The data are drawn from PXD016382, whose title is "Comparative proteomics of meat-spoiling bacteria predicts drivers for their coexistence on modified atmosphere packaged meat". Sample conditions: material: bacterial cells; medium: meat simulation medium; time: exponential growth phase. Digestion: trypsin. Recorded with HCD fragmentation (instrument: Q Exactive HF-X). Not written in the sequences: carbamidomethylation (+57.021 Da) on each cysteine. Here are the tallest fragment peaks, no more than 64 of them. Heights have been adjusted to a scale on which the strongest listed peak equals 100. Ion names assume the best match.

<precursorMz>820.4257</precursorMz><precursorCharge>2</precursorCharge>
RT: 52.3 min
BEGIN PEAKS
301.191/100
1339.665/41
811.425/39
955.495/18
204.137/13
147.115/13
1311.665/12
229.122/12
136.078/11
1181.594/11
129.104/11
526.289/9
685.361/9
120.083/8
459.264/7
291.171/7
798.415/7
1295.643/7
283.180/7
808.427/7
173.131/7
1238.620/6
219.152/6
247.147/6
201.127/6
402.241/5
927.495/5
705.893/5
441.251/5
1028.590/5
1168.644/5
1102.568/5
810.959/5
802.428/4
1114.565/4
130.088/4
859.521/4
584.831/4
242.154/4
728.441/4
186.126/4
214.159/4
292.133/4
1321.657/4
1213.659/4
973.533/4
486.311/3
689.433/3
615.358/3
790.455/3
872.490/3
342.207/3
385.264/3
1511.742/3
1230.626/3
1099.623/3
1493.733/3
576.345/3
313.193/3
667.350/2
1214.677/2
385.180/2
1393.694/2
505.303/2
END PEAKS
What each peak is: 385.264 (y3 +PLR); 486.311 (y4 +T); 615.358 (y5 +E); 728.441 (y6 +I); 973.533 (y8 +NM); 1102.568 (y9 +E); 1230.626 (y10 +Q); 1393.694 (y11 +Y); 247.147 (b2 +VF); 219.152 (a2); 811.425 (precursor-H2O^2+); 120.083 (imm. F); 136.078 (imm. Y)
Likeliest peptide: VFYQENMIETPLR (confidence 90%)
Elemental formula: C74H114N18O22S; Calculated monoisotopic mass: 1638.8076 Da; Precursor mass error: +17.8 ppm; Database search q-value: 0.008; Organism: Brochothrix thermosphacta; Order not fixed by the main ion series: V1-F2, N6-M7, P11-R13